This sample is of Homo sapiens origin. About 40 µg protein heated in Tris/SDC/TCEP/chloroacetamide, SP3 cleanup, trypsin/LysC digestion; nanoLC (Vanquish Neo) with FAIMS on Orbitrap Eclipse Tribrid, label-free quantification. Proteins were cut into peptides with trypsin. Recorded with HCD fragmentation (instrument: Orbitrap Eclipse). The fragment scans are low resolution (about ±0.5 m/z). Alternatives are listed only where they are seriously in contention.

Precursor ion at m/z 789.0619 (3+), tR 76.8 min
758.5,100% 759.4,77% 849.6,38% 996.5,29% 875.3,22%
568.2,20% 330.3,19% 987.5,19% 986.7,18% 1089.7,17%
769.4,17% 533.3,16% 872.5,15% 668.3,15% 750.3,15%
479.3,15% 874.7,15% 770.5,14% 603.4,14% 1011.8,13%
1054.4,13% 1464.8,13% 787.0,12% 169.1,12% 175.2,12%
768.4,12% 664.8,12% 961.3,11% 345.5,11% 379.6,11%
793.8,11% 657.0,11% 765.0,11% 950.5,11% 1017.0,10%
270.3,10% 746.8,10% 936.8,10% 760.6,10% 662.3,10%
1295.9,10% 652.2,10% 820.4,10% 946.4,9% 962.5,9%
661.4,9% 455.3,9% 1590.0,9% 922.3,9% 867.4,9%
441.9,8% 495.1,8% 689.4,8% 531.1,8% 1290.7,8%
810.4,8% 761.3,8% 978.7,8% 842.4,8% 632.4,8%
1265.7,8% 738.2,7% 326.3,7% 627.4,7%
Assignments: [(175.2, "y1 +R"), (533.3, "y5"), (661.4, "y6 +Q"), (758.5, "y7 +P"), (872.5, "y8 +N"), (987.5, "y9 +N(+0.98)"), (657.0, "y12(2+) +PNN"), (326.3, "b3 +VPE"), (568.2, "b5 +IE"), (768.4, "b7 +VT"), (867.4, "b8 +V"), (996.5, "b9 +E"), (978.7, "b9-18"), (738.2, "b14-18(2+)"), (169.1, "a2"), (750.3, "y14(2+) or b7-18"), (849.6, "b8-18 or y16(2+)")]
Likeliest peptide: VPEIEVTVEGPNNN(+0.98)NPQTSAVR 45%; or VPEIEVTVEGPN(+0.98)NNNPQTSAVR 20%; or VPEIEVTVEGPNN(+0.98)NNPQTSAVR 20%; or VPEIEVTVEGPNNNN(+0.98)PQTSAVR 5%
The fragments leave the site open.
Protein match: General transcription factor II-I (GTF2I, P78347); Residues: 681-702; Taxon: Homo sapiens; Neutral mass: 2364.164 Da